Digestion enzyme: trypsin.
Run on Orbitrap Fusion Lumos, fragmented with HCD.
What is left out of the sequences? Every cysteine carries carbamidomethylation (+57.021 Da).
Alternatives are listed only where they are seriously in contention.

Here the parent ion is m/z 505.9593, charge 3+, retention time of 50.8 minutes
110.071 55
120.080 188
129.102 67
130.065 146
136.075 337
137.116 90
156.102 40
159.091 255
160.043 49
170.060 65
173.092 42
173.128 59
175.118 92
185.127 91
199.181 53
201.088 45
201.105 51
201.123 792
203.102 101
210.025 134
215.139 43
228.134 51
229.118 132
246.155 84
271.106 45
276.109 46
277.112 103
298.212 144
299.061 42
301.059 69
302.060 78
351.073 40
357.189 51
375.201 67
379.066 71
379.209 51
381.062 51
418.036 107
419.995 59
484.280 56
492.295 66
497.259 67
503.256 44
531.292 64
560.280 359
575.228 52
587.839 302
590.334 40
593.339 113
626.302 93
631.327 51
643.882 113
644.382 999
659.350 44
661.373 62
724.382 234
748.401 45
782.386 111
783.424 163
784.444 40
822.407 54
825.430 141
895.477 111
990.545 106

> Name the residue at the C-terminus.
Arginine (R).

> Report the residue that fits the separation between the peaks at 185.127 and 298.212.
That is a gap of 113.085, so it matches leucine or isoleucine (L/I) (residue mass 113.084).

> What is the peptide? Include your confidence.
DILLR(+10)PELEELR(+10)
Probability correct: 99%
Lower-ranked matches: -

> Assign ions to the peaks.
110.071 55 unassigned
120.080 188 unassigned
129.102 67 unassigned
130.065 146 unassigned
136.075 337 unassigned
137.116 90 unassigned
156.102 40 unassigned
159.091 255 unassigned
160.043 49 unassigned
170.060 65 unassigned
173.092 42 unassigned
173.128 59 unassigned
175.118 92 unassigned
185.127 91 y1
199.181 53 unassigned
201.088 45 unassigned
201.105 51 unassigned
201.123 792 a2
203.102 101 unassigned
210.025 134 unassigned
215.139 43 unassigned
228.134 51 unassigned
229.118 132 b2
246.155 84 unassigned
271.106 45 unassigned
276.109 46 unassigned
277.112 103 unassigned
298.212 144 y2
299.061 42 unassigned
301.059 69 unassigned
302.060 78 unassigned
351.073 40 unassigned
357.189 51 unassigned
375.201 67 unassigned
379.066 71 unassigned
379.209 51 unassigned
381.062 51 unassigned
418.036 107 unassigned
419.995 59 unassigned
484.280 56 unassigned
492.295 66 unassigned
497.259 67 unassigned
503.256 44 unassigned
531.292 64 y8^2+
560.280 359 unassigned
575.228 52 unassigned
587.839 302 y9^2+
590.334 40 unassigned
593.339 113 unassigned
626.302 93 unassigned
631.327 51 unassigned
643.882 113 unassigned
644.382 999 y10^2+
659.350 44 unassigned
661.373 62 unassigned
724.382 234 unassigned
748.401 45 unassigned
782.386 111 unassigned
783.424 163 unassigned
784.444 40 unassigned
822.407 54 unassigned
825.430 141 unassigned
895.477 111 y7
990.545 106 unassigned

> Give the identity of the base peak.
It is y10^2+ at m/z 644.382: the last 10 residues (LLRPELEELR), charge 2+.